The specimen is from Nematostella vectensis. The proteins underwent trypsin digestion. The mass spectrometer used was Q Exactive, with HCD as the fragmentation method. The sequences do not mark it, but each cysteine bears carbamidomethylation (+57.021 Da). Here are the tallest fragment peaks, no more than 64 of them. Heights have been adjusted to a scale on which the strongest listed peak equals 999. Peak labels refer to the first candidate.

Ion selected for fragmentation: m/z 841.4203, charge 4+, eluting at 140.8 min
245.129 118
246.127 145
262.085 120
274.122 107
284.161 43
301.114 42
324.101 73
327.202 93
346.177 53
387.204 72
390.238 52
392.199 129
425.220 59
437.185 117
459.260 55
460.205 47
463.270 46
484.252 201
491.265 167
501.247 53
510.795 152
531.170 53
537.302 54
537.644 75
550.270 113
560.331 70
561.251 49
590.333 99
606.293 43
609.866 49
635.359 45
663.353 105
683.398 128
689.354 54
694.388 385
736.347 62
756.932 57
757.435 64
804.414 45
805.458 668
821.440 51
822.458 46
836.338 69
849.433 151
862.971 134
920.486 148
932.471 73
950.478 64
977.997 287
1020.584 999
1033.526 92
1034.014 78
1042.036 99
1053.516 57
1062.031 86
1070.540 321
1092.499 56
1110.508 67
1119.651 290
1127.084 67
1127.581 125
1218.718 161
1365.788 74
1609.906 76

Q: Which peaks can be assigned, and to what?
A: 484.25 y(4) | 694.39 y(6) +PL | 1020.58 y(9) +PTK | 510.80 y(9)^2 | 1119.65 y(10) +V | 560.33 y(10)^2 | 1218.72 y(11) +V | 609.87 y(11)^2 | 1365.79 y(12) +F | 683.40 y(12)^2 | 756.93 y(13)^2 +F | 1609.91 y(14) +P | 805.46 y(14)^2 | 862.97 y(15)^2 +D | 920.49 y(16)^2 +D | 978.00 y(17)^2 +D | 1042.04 y(18)^2 +Q | 1070.54 y(19)^2 +G | 1127.08 y(20)^2 +L | 390.24 b(3) +LLY | 550.27 b(4) +C | 663.35 b(5) +L | 849.43 b(6) +W | 950.48 b(7) +T | 1110.51 b(8) +C | 1062.03 y(19)-NH3^2 | 932.47 b(7)-H2O | 1092.50 b(8)-H2O | 635.36 a(5) | 821.44 a(6) | 245.13 int. PF | 246.13 int. CL-CO | 262.09 int. TC | 274.12 int. CL | 301.11 int. GQD | 324.10 int. YC | 327.20 int. PTK | 392.20 int. PFF | 437.19 int. LYC | 491.27 int. PFFV | 561.25 int. CLWT | 590.33 int. PFFVV | 757.44 y(13)^2 M+1 | 1127.58 y(20)^2 M+1

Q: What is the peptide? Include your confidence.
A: LLYCLWTCLGQDDDPFFVVPTKPLPPDR
Conf.: firm

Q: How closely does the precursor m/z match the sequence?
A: The theoretical value, m/z 841.4202, yields a relative error of +0.2 ppm.

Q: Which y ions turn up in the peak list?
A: y4, y6, y9, y10, y11, y12, y13, y14, y15, y16, y17, y18, y19 and y20.

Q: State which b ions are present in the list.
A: b3, b4, b5, b6, b7 and b8.